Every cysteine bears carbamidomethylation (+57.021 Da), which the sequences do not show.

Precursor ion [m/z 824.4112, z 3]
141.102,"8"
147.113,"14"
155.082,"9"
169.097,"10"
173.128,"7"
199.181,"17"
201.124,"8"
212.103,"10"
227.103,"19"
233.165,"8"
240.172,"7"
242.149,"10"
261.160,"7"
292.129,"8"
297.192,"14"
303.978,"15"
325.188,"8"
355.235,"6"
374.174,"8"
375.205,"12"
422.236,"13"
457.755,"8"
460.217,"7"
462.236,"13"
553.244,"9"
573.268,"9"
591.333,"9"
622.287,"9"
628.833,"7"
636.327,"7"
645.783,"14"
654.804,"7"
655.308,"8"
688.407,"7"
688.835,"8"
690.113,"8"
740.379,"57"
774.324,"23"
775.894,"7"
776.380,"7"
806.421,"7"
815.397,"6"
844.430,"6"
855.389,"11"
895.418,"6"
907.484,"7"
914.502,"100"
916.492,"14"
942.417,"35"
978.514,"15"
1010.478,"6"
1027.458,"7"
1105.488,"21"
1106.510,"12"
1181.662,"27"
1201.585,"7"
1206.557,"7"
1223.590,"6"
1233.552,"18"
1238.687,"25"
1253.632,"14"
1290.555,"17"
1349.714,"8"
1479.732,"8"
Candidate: EREEETPAYQGPGIPELLSPMK
Est. probability: 90%
Theoretical neutral mass: 2470.2050 Da
Precursor error: +2.7 ppm
Share of listed intensity explained: 52%
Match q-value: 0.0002
Protein's organism: Bos taurus
Observed mass: 2470.212 Da
Order not shown by the fragments: E1-T6, P7-A8, P12-I14, P15-E16, P20-M21
Identified fragments:
141.102 int. PA-CO
147.113 y1
155.082 int. GP
169.097 int. PA
173.128 int. LS-CO
201.124 int. LS
212.103 int. GPG
227.103 int. PE
292.129 int. YQ
325.188 int. GPGI
375.205 y3
457.755 y8 2+
460.217 int. PAYQ
462.236 y4
553.244 b9 2+
591.333 y11 2+
645.783 b11 2+
688.407 y6
774.324 b6
914.502 y8
942.417 b8
1105.488 b9
1181.662 y11
1238.687 y12
1290.555 b11
1349.714 y13-NH3

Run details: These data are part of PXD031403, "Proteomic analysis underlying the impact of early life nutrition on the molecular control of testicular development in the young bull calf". The sample was taken from Bos taurus. Sample details: material: testes parenchyma. Proteins were cut into peptides with trypsin. Acquisition: HCD on Q Exactive.